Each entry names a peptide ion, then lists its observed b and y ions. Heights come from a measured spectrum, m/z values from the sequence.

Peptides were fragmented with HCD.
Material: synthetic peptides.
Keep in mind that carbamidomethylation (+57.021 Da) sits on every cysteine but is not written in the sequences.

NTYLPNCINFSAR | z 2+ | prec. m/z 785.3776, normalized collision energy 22
175.119	4	y1+
216.098	9	b2+
333.188	2	y3+
379.161	36	b3+
492.245	32	b4+
539.759	21	y9++
594.299	3	y5+
596.301	10	y10++
677.832	8	y11++
707.383	2	y6+
728.356	2	y12++
981.457	3	y8+
1078.510	100	y9+
1191.594	13	y10+
1354.657	4	y11+

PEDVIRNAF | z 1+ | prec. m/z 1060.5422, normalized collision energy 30
227.103	5	b2+
342.130	25	b3+
441.198	31	b4+
507.267	9	y4+
554.282	11	b5+
620.352	7	y5+
710.383	22	b6+
719.420	100	y6+
824.426	11	b7+
834.447	37	y7+
895.463	13	b8+
963.489	3	y8+

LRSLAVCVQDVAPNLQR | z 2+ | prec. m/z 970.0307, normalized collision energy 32
175.119	43	y1+
270.192	10	b2+
303.178	5	y2+
357.224	6	b3+
416.262	6	y3+
541.346	6	b5+
571.803	5	b10++
627.357	29	y5+
640.414	10	b6+
698.394	21	y6+
797.463	98	y7+
800.445	5	b7+
899.513	5	b8+
912.490	12	y8+
1027.572	9	b9+
1040.548	13	y9+
1139.617	11	y10+
1142.599	100	b10+
1241.667	15	b11+
1299.647	27	y11+
1312.704	42	b12+
1409.757	3	b13+
1469.753	14	y13+
1523.800	10	b14+
1582.837	6	y14+
1636.884	5	b15+
1669.869	16	y15+
1764.943	14	b16+

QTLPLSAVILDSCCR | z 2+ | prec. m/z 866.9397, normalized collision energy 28
175.119	3	y1+
230.114	40	b2+
335.150	2	y2+
343.198	28	b3+
495.180	4	y3+
553.334	4	b5+
582.212	23	y4+
640.366	2	b6+
695.844	38	y12++
697.239	29	y5+
711.404	3	b7+
752.387	18	y13++
810.323	39	y6+
810.472	4	b8+
923.407	53	y7+
1022.476	35	y8+
1093.513	24	y9+
1180.545	37	y10+
1293.629	7	y11+
1390.682	100	y12+
1503.766	7	y13+

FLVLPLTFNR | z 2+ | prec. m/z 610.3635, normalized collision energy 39
175.119	15	y1+
261.160	100	b2+
289.162	9	y2+
360.228	16	b3+
374.211	5	y6++
436.230	7	y3+
537.278	12	y4+
650.362	9	y5+
747.415	92	y6+
860.499	34	y7+
959.567	48	y8+

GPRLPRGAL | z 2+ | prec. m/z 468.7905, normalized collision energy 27
132.102	47	y1+
155.081	13	b2+
203.139	13	y2+
311.183	33	b3+
339.214	100	b6++
367.725	13	b7++
391.753	13	y7++
403.243	33	b8++
424.267	20	b4+
440.280	20	y8++
513.314	100	y5+
626.398	80	y6+

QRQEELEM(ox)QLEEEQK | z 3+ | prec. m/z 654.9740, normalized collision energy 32
147.113	26	y1+
271.638	2	b4++
275.171	22	y2+
285.167	9	b2+
336.159	14	b5++
392.701	6	b6++
404.214	14	y3+
413.226	6	b3+
457.222	11	b7++
525.742	8	y8++
530.740	15	b8++
533.257	30	y4+
542.268	24	b4+
594.769	5	b9++
646.806	6	y10++
651.311	2	b10++
662.299	69	y5+
671.311	100	b5+
775.383	54	y6+
784.395	56	b6+
903.442	22	y7+
913.437	62	b7+
1050.477	18	y8+
1060.473	14	b8+
1188.531	5	b9+

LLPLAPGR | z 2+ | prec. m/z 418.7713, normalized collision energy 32
175.119	17	y1+
227.175	7	b2+
232.140	1	y2+
305.687	55	y6++
329.193	42	y3+
400.230	100	y4+
513.314	69	y5+
610.367	99	y6+

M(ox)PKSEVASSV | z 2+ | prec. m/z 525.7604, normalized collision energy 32
118.086	36	y1+
205.118	100	y2+
292.150	15	y3+
363.187	4	y4+
373.190	6	b3+
380.189	8	b7++
423.705	4	b8++
589.265	11	b5+
688.333	32	b6+
759.371	51	b7+
846.403	18	b8+
933.435	13	b9+